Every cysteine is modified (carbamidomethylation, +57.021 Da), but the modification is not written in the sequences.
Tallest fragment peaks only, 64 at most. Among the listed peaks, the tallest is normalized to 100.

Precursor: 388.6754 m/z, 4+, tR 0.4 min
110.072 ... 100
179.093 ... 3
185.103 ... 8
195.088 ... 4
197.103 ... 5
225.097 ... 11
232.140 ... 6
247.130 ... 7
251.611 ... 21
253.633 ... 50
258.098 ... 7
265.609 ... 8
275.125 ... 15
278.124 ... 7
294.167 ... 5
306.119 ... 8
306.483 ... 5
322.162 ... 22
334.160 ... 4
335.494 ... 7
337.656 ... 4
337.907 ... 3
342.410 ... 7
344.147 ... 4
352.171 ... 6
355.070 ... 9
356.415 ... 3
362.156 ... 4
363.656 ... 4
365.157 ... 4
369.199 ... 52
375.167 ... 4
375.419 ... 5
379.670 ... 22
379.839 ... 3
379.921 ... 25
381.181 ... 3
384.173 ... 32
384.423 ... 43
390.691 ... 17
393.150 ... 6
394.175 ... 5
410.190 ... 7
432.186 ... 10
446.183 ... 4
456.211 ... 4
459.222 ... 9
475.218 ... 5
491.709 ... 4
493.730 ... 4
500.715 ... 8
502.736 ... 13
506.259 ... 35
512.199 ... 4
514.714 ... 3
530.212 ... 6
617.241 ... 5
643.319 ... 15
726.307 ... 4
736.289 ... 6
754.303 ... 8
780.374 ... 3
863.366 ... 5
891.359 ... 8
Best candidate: EGHSHSHHHHHRG
Probability correct: 0.99
Calculated monoisotopic mass: 1550.6736 Da
Precursor error: -0.7 ppm
Bonds covered: 10 of 12
Organism: Homo sapiens
Observed mass: 1550.672 Da
Fragment matches:
  110.072 imm H
  185.103 y3++
  195.088 internal-GH
  197.103 internal-HS-CO
  225.097 internal-HS
  232.140 y2+
  247.130 internal-HH-CO
  253.633 y4++
  265.609 b5-H2O++
  275.125 internal-HH
  294.167 internal-HR
  306.119 b3-H2O+
  306.483 y7+++
  322.162 y5++
  335.494 y8+++
  344.147 internal-HSH-H2O
  352.171 y3-NH3+
  356.415 y12++++
  362.156 internal-HSH
  369.199 y3+
  381.181 y9+++
  384.173 p-H2O++++
  384.423 p-NH3++++
  390.691 y6++
  393.150 b4-H2O+
  410.190 y10+++
  446.183 b8-H2O++
  459.222 y7++
  493.730 y8-H2O++
  502.736 y8++
  506.259 y4+
  514.714 b9-H2O++
  530.212 b5-H2O+
  617.241 b6-H2O+
  643.319 y5+
  754.303 b7-H2O+
  780.374 y6+
  891.359 b8-H2O+

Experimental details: organism=Homo sapiens. Fragmentation mode: HCD.